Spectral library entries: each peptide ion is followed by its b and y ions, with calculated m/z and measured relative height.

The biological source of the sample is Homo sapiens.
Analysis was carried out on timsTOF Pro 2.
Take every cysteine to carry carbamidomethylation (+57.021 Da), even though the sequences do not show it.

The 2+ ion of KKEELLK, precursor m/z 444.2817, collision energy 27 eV
	(260.197,41) y2
	(373.281,23) y3
	(386.240,24) b3
	(502.324,43) y4
	(515.282,40) b4
	(628.366,66) b5
	(631.366,100) y5
	(741.451,21) b6
	(759.461,39) y6

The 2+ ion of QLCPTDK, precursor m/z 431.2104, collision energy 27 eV
	(242.150,29) b2
	(262.140,24) y2
	(363.187,68) y3
	(402.181,35) b3
	(460.240,100) y4
	(600.281,25) b5
	(620.271,40) y5
	(715.308,27) b6
	(733.355,13) y6

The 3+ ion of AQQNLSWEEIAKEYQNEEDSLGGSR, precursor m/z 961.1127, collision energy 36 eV
	(328.162,20) b3
	(442.204,65) b4
	(532.236,12) y10²⁺
	(555.289,79) b5
	(677.797,36) y12²⁺
	(691.337,15) y7
	(764.376,26) b13²⁺
	(820.380,33) y8
	(841.884,60) y15²⁺
	(845.907,100) b14²⁺
	(949.422,7) y9
	(1096.000,33) b18²⁺
	(1120.509,48) y19²⁺
	(1164.025,33) y20²⁺
	(1191.524,24) y11
	(1277.588,47) y22²⁺
	(1341.618,95) y23²⁺
	(1354.587,14) y12

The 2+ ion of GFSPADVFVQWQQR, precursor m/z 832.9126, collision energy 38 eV
	(303.178,19) y2
	(431.236,47) y3
	(575.246,40) b6
	(617.315,33) y4
	(674.314,29) b7
	(745.374,54) y5
	(821.383,8) b8
	(844.442,74) y6
	(920.451,7) b9
	(991.511,100) y7
	(1048.510,32) b10
	(1090.579,25) y8
	(1205.606,35) y9
	(1234.589,10) b11
	(1276.643,29) y10
	(1373.696,14) y11
	(1460.728,7) y12

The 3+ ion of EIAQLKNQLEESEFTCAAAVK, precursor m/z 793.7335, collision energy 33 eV
	(399.229,56) b7²⁺
	(442.230,43) b4
	(459.293,20) y5
	(463.259,37) b8²⁺
	(519.801,54) b9²⁺
	(542.261,33) y10²⁺
	(555.314,64) b5
	(584.322,52) b10²⁺
	(619.323,42) y6
	(648.843,32) b11²⁺
	(683.409,34) b6
	(692.359,44) b12²⁺
	(720.371,74) y7
	(727.845,36) y13²⁺
	(797.452,24) b7
	(830.415,28) b14²⁺
	(867.439,58) y8
	(925.510,39) b8
	(969.485,32) y17²⁺
	(996.473,26) b17²⁺
	(996.482,35) y9
	(1031.991,30) b18²⁺
	(1033.515,35) y18²⁺
	(1038.594,18) b9
	(1069.033,100) y19²⁺
	(1083.514,27) y10
	(1167.637,15) b10
	(1212.557,12) y11
	(1296.679,36) b11
	(1341.599,11) y12
	(1383.711,24) b12

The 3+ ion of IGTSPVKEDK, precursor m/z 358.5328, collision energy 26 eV
	(262.140,25) y2
	(358.203,45) y6²⁺
	(391.182,58) y3
	(401.719,31) y7²⁺
	(519.277,100) y4
	(618.346,30) y5
	(715.398,27) y6
	(802.430,42) y7

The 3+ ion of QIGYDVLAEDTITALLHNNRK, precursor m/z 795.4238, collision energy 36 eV
	(299.171,23) b3
	(417.257,23) y3
	(531.300,28) y4
	(577.262,13) b5
	(640.875,26) y11²⁺
	(668.359,100) y5
	(698.389,22) y12²⁺
	(762.910,34) y13²⁺
	(781.443,43) y6
	(789.414,29) b7
	(798.429,85) y14²⁺
	(854.971,35) y15²⁺
	(894.527,14) y7
	(904.505,27) y16²⁺
	(962.018,44) y17²⁺
	(965.564,29) y8
	(1043.550,26) y18²⁺
	(1066.612,6) y9
	(1072.061,42) y19²⁺
	(1128.603,20) y20²⁺
	(1280.743,16) y11

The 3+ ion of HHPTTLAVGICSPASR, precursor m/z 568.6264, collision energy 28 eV
	(333.188,41) y3
	(379.701,63) b7²⁺
	(395.697,44) y7²⁺
	(429.235,54) b8²⁺
	(430.241,35) y4
	(457.746,86) b9²⁺
	(473.742,53) y9²⁺
	(517.273,100) y5
	(565.803,48) y11²⁺
	(574.273,63) b5
	(677.304,74) y6
	(687.357,17) b6
	(715.377,80) y14²⁺
	(758.394,47) b7
	(790.388,20) y7
	(847.409,65) y8
	(857.463,32) b8
	(914.484,53) b9
	(946.477,21) y9
	(1017.515,34) y10

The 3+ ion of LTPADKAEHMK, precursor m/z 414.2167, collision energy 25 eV
	(278.153,7) y2
	(372.197,100) y6²⁺
	(415.212,64) y3
	(465.229,66) y8²⁺
	(513.755,84) y9²⁺
	(544.255,27) y4
	(547.769,50) b10²⁺
	(615.292,57) y5
	(743.387,52) y6
	(858.414,97) y7
	(929.451,64) y8

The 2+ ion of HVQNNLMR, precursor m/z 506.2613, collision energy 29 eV
	(237.135,57) b2
	(306.159,37) y2
	(419.243,28) y3
	(533.286,43) y4
	(593.279,35) b5
	(647.329,40) y5
	(706.363,42) b6
	(775.388,100) y6
	(874.456,47) y7

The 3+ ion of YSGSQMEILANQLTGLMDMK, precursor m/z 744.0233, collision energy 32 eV
	(523.215,80) b5
	(654.255,70) b6
	(694.326,77) y6
	(783.298,77) b7
	(795.374,98) y7
	(896.382,50) b8
	(918.457,82) y16²⁺
	(1036.517,30) y9
	(1080.503,100) b10
	(1150.559,55) y10
	(1194.546,15) b11
	(1322.604,72) b12

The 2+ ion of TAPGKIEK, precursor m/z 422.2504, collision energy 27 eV
	(389.239,15) y3
	(517.334,15) y4
	(574.356,33) y5
	(671.409,100) y6
	(742.446,5) y7

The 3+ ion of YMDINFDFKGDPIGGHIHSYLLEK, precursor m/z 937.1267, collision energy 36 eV
	(389.239,50) y3
	(410.138,69) b3
	(502.324,47) y4
	(523.222,37) b4
	(570.314,68) y9²⁺
	(627.336,100) y11²⁺
	(637.265,38) b5
	(732.404,71) y13²⁺
	(784.333,43) b6
	(789.917,63) y14²⁺
	(818.428,83) y15²⁺
	(882.476,43) y16²⁺
	(889.478,70) y7
	(899.360,38) b7
	(956.010,56) y17²⁺
	(960.951,63) b17²⁺
	(1002.562,44) y8
	(1029.481,58) b18²⁺
	(1046.429,55) b8
	(1087.057,43) y19²⁺
	(1144.079,94) y20²⁺
	(1154.528,62) b20²⁺
	(1200.621,41) y21²⁺
	(1253.664,50) y11
	(1258.134,76) y22²⁺
	(1267.612,46) b22²⁺
	(1346.572,37) b11
	(1366.748,19) y12

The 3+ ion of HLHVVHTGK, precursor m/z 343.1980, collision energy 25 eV
	(204.134,43) y2
	(251.150,87) b2
	(305.182,100) y3
	(388.209,51) b3
	(442.241,20) y4
	(487.278,46) b4
	(541.309,26) y5
	(586.346,16) b5
	(640.378,26) y6